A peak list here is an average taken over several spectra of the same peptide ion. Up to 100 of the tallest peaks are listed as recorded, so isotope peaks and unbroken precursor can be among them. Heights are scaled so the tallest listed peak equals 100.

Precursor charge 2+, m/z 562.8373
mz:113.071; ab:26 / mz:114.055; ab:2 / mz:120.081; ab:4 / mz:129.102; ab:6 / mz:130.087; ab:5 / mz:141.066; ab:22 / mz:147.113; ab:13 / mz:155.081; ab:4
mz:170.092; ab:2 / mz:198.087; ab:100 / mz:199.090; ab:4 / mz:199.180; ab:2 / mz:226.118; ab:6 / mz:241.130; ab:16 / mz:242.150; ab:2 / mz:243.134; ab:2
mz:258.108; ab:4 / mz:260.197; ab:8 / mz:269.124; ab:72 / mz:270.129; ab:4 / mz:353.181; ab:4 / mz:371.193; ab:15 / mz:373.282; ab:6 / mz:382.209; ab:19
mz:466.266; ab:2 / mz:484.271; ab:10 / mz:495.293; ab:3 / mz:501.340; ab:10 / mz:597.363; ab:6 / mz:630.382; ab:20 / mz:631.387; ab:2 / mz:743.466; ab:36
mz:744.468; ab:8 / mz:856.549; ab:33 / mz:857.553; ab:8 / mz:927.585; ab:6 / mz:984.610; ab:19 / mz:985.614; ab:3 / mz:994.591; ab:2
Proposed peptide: (carb)-PGALLEQLLK [99%]
Mods: carbamylation on the N-terminus
Share of listed intensity explained: 94%
Cleavages seen: 9 of 9
Species: Escherichia coli
Stretches of unproven order: none
Fragment matches:
113.071: a1
129.102: y1-H2O
130.087: y1-NH3
141.066: b1
147.113: y1
170.092: a2
198.087: b2
199.090: b2 iso1
241.130: a3
242.150: int(QL)
243.134: int(LE)
258.108: int(EQ)
260.197: y2
269.124: b3
270.129: b3 iso1
353.181: int(LEQ-H2O)
371.193: int(LEQ)
373.282: y3
382.209: b4
484.271: int(LLEQ)
495.293: b5
501.340: y4
630.382: y5
631.387: y5 iso1
743.466: y6
744.468: y6 iso1
856.549: y7
857.553: y7 iso1
927.585: y8
984.610: y9
985.614: y9 iso1

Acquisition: organism=Escherichia coli. Note that fragmentation was by HCD.